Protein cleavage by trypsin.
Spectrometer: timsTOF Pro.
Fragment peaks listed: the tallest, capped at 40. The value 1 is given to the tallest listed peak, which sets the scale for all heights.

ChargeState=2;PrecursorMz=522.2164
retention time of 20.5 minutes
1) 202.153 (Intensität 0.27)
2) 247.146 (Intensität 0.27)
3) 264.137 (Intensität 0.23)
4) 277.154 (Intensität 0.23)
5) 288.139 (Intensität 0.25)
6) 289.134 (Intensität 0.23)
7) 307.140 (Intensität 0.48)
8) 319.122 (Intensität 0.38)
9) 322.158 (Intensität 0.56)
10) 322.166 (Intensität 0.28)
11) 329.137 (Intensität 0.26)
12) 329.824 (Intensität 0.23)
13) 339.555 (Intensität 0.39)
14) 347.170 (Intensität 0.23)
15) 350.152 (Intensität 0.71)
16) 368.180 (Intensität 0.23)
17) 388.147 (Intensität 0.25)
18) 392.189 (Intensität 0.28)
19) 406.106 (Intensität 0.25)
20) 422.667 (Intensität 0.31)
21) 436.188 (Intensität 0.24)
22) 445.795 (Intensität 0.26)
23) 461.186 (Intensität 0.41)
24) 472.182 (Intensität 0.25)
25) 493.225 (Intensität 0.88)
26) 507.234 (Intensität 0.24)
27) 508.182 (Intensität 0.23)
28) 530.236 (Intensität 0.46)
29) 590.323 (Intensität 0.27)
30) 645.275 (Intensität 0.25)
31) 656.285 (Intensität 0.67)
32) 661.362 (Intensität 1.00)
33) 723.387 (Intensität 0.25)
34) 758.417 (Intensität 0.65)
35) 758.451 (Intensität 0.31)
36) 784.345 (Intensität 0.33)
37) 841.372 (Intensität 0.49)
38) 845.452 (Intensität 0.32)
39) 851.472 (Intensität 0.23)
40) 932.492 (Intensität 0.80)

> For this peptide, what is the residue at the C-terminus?
K, lysine.

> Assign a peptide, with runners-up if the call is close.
{"DSGQYWC(+57.02)K": 0.99}

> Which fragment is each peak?
y2 = 307.140; y3 = 493.225; y4 = 656.285; y5 = 784.345; y6 = 841.372; b4 = 388.147; y2-H2O = 289.134

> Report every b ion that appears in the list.
b4.

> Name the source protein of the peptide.
Ig-like domain-containing protein (GSONMT00055469001, A0A060XHI3, Oncorhynchus mykiss), residues 270 to 277; the same sequence is also encoded elsewhere (other genes: 2).